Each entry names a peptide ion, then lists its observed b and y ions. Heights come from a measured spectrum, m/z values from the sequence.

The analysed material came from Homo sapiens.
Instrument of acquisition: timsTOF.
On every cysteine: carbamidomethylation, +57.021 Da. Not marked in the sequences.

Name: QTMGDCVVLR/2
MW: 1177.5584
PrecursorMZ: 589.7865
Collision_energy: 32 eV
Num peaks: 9
230.114 57 b_2
288.203 56 y_2
387.271 53 y_3
533.202 38 b_5
646.370 100 y_5
761.397 50 y_6
818.419 54 y_7
949.459 61 y_8
1050.507 55 y_9

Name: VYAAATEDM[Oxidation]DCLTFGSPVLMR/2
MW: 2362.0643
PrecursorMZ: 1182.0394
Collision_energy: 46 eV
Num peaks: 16
334.176 72 b_3
405.213 41 b_4
419.243 79 y_3
476.250 59 b_5
615.365 97 y_5
702.397 50 y_6
706.341 76 b_7
759.418 48 y_7
906.487 75 y_8
968.403 33 b_9
1007.534 54 y_9
1243.461 49 b_11
1280.649 37 y_11
1356.545 56 b_12
1542.711 31 y_13
1657.738 100 y_14

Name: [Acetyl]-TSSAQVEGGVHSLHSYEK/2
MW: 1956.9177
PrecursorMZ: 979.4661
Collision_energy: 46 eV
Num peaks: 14
389.167 46 b_4
517.225 58 b_5
526.251 27 y_4
616.294 34 b_6
663.310 38 y_5
745.336 43 b_7
776.394 50 y_6
863.426 74 y_7
958.448 57 b_10
1000.485 49 y_8
1156.575 54 y_10
1213.596 25 y_11
1342.639 33 y_12
1441.707 100 y_13

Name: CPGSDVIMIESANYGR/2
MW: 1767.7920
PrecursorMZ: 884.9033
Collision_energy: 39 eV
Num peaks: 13
402.144 58 b_4
517.171 84 b_5
616.240 33 b_6
667.316 27 y_6
729.324 90 b_7
796.358 33 y_7
860.364 100 b_8
909.442 53 y_8
973.448 35 b_9
1040.483 29 y_9
1102.491 36 b_10
1153.567 39 y_10
1252.635 52 y_11

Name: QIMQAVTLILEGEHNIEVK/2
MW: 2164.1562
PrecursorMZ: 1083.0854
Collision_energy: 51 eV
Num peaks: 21
242.150 45 b_2
373.190 90 b_3
375.224 100 y_3
572.286 65 b_5
602.351 66 y_5
671.354 36 b_6
739.410 67 y_6
772.402 44 b_7
868.452 75 y_7
885.486 35 b_8
925.474 65 y_8
998.570 64 b_9
1054.516 55 y_9
1111.654 40 b_10
1167.600 43 y_10
1280.684 70 y_11
1393.769 45 y_12
1494.816 69 y_13
1593.885 70 y_14
1664.922 30 y_15
1677.863 31 b_15

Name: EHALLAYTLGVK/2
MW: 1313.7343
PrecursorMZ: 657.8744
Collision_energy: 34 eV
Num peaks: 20
246.181 4 y_2
267.109 60 b_2
303.203 14 y_3
338.146 75 b_3
416.287 16 y_4
451.230 43 b_4
517.334 20 y_5
564.314 31 b_5
635.351 18 b_6
680.398 40 y_6
751.435 100 y_7
798.414 14 b_7
864.519 71 y_8
899.462 14 b_8
977.603 68 y_9
1012.546 6 b_9
1048.640 73 y_10
1069.568 4 b_10
1168.636 3 b_11
1185.699 2 y_11

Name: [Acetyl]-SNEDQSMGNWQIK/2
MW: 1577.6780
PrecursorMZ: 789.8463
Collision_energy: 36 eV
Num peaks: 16
373.135 56 b_3
388.255 23 y_3
488.162 83 b_4
574.335 30 y_4
616.221 47 b_5
688.378 100 y_5
703.253 100 b_6
745.399 83 y_6
876.440 93 y_7
963.472 81 y_8
1091.530 60 y_9
1191.437 77 b_10
1206.557 100 y_10
1319.496 79 b_11
1335.600 67 y_11
1432.580 43 b_12

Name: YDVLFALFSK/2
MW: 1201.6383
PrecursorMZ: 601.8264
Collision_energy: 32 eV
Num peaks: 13
234.145 42 y_2
279.098 58 b_2
378.166 50 b_3
381.213 53 y_3
491.250 27 b_4
494.297 65 y_4
565.334 34 y_5
638.318 28 b_5
709.356 20 b_6
712.403 100 y_6
825.487 47 y_7
924.555 63 y_8
1039.582 45 y_9

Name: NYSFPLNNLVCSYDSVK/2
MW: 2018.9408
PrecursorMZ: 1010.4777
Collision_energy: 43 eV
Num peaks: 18
278.114 80 b_2
333.213 82 y_3
365.146 39 b_3
448.240 43 y_4
512.214 56 b_4
609.267 100 b_5
611.304 41 y_5
698.336 39 y_6
836.394 37 b_7
858.366 48 y_7
957.435 39 y_8
1063.521 33 b_9
1070.519 28 y_9
1162.589 26 b_10
1184.562 45 y_10
1298.604 69 y_11
1411.689 39 y_12
1508.741 23 y_13